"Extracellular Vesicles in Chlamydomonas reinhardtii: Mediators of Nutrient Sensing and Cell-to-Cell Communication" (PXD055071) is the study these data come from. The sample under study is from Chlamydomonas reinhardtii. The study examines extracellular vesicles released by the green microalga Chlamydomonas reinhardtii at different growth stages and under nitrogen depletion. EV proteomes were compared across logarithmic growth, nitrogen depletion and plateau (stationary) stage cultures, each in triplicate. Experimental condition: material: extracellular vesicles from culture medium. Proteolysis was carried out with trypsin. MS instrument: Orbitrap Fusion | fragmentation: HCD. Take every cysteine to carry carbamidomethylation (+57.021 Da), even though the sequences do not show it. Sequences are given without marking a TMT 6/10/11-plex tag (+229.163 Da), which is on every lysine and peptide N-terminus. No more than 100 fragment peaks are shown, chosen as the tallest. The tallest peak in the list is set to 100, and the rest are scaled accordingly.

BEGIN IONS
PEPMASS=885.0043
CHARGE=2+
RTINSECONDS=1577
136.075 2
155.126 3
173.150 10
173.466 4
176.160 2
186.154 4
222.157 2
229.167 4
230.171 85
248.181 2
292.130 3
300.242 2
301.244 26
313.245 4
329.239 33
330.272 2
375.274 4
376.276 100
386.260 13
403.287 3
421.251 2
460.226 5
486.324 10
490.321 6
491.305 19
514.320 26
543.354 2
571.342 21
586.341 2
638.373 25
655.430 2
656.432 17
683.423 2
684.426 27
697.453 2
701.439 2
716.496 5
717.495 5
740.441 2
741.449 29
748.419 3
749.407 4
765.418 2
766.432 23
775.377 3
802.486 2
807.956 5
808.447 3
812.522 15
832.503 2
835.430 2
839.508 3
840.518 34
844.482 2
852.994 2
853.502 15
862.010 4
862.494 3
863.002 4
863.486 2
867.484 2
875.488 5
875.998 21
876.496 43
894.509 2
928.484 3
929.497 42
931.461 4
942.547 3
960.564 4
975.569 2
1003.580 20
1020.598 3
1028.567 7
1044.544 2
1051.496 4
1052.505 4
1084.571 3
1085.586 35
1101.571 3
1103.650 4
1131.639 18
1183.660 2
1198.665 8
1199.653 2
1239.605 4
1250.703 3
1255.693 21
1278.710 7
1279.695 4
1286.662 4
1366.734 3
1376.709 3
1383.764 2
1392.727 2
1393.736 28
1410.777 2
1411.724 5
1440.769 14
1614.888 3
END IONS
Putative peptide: VGQGLGVYQFDK
Estimated confidence: 99%
Elemental formula: C76[13C]8H131N17[15N]2O22
Calculated monoisotopic mass: 1767.9925 Da
Error: +0.9 ppm
Explained intensity: 79%
Source protein: Ferritin (Fer1, Q8LRU1)
Protein positions: 226-237
Species: Chlamydomonas reinhardtii
Measured neutral mass: 1767.994 Da
Order not shown by the fragments: none
Interpreted peaks:
| m/z | ion |
|---|---|
| 376.276 | y1 |
| 491.305 | y2 |
| 638.373 | y3 |
| 766.432 | y4 |
| 929.497 | y5 |
| 1028.567 | y6 |
| 1085.586 | y7 |
| 1198.665 | y8 |
| 1255.693 | y9 |
| 1440.769 | y11 |
| 329.239 | b1 |
| 386.260 | b2 |
| 514.320 | b3 |
| 571.342 | b4 |
| 684.426 | b5 |
| 741.449 | b6 |
| 840.518 | b7 |
| 1003.580 | b8 |
| 1131.639 | b9 |
| 1278.710 | b10 |
| 1393.736 | b11 |
| 748.419 | y4-H2O |
| 749.407 | y4-NH3 |
| 1366.734 | y10-NH3 |
| 1376.709 | b11-NH3 |
| 301.244 | a1 |
| 486.324 | a3 |
| 656.432 | a5 |
| 812.522 | a7 |
| 1103.650 | a9 |
| 875.998 | p-H2O++ |
| 876.496 | p-NH3++ |
| 292.130 | int(YQ) |
| 136.075 | immonium Y |
| 230.171 | intact tag |